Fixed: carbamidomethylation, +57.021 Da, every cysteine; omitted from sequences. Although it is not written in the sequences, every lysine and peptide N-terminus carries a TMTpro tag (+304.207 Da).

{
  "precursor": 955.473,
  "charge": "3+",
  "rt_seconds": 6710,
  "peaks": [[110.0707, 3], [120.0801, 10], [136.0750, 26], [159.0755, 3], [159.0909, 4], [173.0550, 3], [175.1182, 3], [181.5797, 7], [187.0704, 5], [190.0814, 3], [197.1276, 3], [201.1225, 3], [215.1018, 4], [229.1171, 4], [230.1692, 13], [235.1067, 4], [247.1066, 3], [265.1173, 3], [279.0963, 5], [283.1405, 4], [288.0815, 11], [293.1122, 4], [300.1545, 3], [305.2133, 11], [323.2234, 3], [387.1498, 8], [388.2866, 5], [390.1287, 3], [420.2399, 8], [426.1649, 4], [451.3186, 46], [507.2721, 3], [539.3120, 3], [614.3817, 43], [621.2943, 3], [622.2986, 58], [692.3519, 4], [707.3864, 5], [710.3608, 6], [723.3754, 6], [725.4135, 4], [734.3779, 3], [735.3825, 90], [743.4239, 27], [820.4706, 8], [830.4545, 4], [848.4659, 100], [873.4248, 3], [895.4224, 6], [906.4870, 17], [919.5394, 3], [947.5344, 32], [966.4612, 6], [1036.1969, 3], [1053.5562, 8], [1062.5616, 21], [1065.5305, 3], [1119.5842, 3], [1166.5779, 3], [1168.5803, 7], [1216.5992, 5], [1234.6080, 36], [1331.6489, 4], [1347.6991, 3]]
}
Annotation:
451.3186,y1 +K
614.3817,y2 +Y
743.4239,y3 +E
906.4870,y4 +Y
1053.5562,y5 +F
1168.5803,y6 +D
1331.6489,y7 +Y
420.2399,b1 +D
507.2721,b2 +S
622.2986,b3 +D
735.3825,b4 +L
848.4659,b5 +L
947.5344,b6 +V
1062.5616,b7 +D
1119.5842,b8 +G
1234.6080,b9 +D
1347.6991,b10 +L
725.4135,y3-H2O
830.4545,b5-H2O
1216.5992,b9-H2O
707.3864,a4
820.4706,a5
919.5394,a6
159.0755,internal-GE-CO
173.0550,internal-DG
187.0704,internal-GE
201.1225,internal-DL-CO
215.1018,internal-VD
229.1171,internal-DL
265.1173,internal-EY-CO
279.0963,internal-YD
288.0815,internal-DGD
293.1122,internal-EY
300.1545,internal-LGE
387.1498,internal-VDGD
426.1649,internal-YDF
120.0801,immonium F
136.0750,immonium Y
305.2133,whole tag
Proposed sequence: DSDLLVDGDLGEYDFYEYK (0.99)
Formula: C118[13C]14H192N22[15N]4O44
Calculated mass: 2863.3937 Da
Explained intensity: 86%
Bonds covered: 17 of 18
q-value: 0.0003
Protein: Collagen alpha-1(XI) chain (Col11a1, Q61245)
Protein positions: 367-385
Organism: Mus musculus
Precursor neutral mass: 2863.397 Da
Stretches of unproven order: G11-E12

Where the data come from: Source organism: Mus musculus. Experimental condition: material: chondrocytes; extract: total protein (unenriched); fraction: 02. Proteins were subjected to digestion with trypsin. The data come from Orbitrap Fusion Lumos.